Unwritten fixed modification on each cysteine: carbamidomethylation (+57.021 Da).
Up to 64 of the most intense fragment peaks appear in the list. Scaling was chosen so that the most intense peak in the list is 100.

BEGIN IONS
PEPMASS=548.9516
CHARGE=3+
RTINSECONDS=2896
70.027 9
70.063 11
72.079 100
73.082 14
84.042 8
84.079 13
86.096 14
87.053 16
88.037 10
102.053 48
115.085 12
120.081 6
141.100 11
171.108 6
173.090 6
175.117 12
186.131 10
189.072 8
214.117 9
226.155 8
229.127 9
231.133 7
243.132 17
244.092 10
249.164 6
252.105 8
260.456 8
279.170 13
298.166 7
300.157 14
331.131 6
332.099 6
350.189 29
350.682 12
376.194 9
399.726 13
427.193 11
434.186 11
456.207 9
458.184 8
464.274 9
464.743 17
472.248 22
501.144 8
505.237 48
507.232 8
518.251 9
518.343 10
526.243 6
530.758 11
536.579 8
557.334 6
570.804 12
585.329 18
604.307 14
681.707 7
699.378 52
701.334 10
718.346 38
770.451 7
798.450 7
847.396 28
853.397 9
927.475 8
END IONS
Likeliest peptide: [Formyl]-RLSSINVENVESNR, 40%; RLS[Formyl]SINVENVESNR, 20%; RLSS[Formyl]INVENVESNR, 20%
Fragment assignments (best match): 72.08 is imm. V | 73.08 is imm. V 13C | 86.10 is imm. L/I | 175.12 is y1 | 214.12 is int. NV | 244.09 is int. EN | 350.19 is b6^2 | 376.19 is y3 | 399.73 is b7^2 | 472.25 is b4 | 505.24 is y4 | 530.76 is y9^2 | 570.80 is b10^2 | 585.33 is b5 | 604.31 is y5 | 699.38 is b6 | 701.33 is y6-NH3 | 718.35 is y6 | 770.45 is a7 | 798.45 is b7 | 847.40 is y7 | 927.48 is b8

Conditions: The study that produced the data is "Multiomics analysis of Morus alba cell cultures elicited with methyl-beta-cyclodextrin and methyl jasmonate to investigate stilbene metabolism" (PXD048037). The analysed material came from Morus alba. Sample conditions: material: suspension culture cells; extract: total protein, phenol extraction, tryptic digest; time: 24 h. Enzyme: trypsin. For these measurements the instrument was 6550 iFunnel Q-TOF LC/MS and fragmentation was done by CID.